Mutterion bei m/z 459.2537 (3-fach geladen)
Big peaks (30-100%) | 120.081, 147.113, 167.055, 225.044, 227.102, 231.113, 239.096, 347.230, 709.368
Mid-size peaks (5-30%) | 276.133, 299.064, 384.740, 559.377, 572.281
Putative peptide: QFESVPELVSLK
Probability correct: 90%
Chemical formula: C63H102N14O20 | Calculated monoisotopic mass: 1374.7395 Da | Precursor mass error: -0.2 ppm | Species: Bacillus subtilis | Residues the ladder does not order: Q1-F2, E3-E7, L8-V9, S10-L11
Identified fragments: immonium F at 120.081 | y1 at 147.113 | int(PE) at 227.102 | b2 at 276.133 | y3 at 347.230 | y5 at 559.377

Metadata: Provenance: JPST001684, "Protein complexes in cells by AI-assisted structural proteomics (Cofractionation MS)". The sample was sourced from Bacillus subtilis subsp. subtilis str. 168. Digestion protease: trypsin. The mass spectrometer was Q Exactive.